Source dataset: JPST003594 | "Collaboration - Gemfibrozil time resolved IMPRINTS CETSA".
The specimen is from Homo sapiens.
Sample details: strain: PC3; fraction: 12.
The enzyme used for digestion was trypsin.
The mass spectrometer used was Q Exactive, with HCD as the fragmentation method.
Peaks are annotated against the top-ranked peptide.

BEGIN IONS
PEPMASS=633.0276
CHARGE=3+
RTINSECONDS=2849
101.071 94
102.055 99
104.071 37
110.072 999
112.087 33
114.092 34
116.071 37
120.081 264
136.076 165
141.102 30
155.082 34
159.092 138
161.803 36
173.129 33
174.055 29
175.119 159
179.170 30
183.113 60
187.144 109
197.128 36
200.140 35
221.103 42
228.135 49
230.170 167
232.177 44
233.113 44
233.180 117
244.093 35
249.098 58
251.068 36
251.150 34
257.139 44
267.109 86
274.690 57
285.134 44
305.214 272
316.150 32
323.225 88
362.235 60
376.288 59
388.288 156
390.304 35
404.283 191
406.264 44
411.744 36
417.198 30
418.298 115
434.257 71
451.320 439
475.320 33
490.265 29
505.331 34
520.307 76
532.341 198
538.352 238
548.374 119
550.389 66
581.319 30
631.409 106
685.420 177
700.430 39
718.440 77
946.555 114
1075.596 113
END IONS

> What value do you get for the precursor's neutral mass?
Evaluating 3 × (m/z − 1.00728) gives 1896.061 Da.

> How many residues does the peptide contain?
It contains 11 residues.

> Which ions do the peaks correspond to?
mz,ion
110.072,imm(H)
451.320,y1
305.214,intact tag
120.081,imm(F)
538.352,y2
532.341,b2
404.283,b1
685.420,y3
946.555,b6
1075.596,b7
631.409,b3
102.055,imm(E)
101.071,imm(Q)
267.109,int EH
718.440,b4
376.288,a1
249.098,int EH-H2O
228.135,int QV
285.134,int HF
257.139,int HF-CO
700.430,b4-H2O
411.744,y4^2
200.140,int QV-CO
316.150,int SLD
581.319,y7-H2O^2

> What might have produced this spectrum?
1) (tmtpro)-VQVSLDEHFSK(tmtpro) | 0.99